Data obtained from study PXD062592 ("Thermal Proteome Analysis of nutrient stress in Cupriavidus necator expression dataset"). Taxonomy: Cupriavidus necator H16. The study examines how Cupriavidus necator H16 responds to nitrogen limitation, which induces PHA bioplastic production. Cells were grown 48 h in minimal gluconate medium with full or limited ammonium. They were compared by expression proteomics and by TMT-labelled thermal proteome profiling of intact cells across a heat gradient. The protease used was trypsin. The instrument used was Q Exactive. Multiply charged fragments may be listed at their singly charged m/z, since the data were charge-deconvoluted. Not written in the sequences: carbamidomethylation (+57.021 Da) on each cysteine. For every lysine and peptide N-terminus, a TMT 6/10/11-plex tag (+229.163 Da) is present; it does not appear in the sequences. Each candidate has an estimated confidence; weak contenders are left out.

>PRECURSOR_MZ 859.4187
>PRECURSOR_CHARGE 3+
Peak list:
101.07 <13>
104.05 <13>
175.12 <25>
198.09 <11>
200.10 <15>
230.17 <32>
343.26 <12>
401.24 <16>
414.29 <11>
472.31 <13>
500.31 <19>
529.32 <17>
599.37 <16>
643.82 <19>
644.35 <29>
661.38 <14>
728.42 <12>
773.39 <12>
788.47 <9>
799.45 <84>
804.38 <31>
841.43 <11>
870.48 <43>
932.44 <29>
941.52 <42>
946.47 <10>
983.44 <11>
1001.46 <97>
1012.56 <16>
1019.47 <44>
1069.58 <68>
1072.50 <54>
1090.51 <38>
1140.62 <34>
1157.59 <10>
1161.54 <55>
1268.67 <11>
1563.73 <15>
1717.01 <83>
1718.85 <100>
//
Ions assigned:
m/z 1001.46: b7-H2O
m/z 799.45: y8
m/z 1069.58: y12
m/z 1161.54: b9
m/z 1072.50: b8-H2O
m/z 1019.47: b7
m/z 870.48: y9
m/z 941.52: y10
m/z 1090.51: b8
m/z 1140.62: y13
m/z 230.17: intact tag
m/z 804.38: b5
m/z 644.35: b4
m/z 932.44: b6
m/z 175.12: y1
m/z 529.32: b3
m/z 1012.56: y11
m/z 200.10: int(QA)
m/z 101.07: immonium Q
m/z 104.05: immonium M
m/z 343.26: b1
m/z 1268.67: y14
m/z 414.29: b2
Proposed peptides: {"LADDCQSAAM(+15.99)QAGAAAPTQAGGLR": "confident, 99%"}
Modified residues: oxidation on M10; Elemental formula: C101[13C]4H175N32[15N]O38S2; Monoisotopic mass: 2575.2322 Da; Precursor error: +0.8 ppm; Explained intensity: 68%; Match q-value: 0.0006; Order taken from the database: P17-L23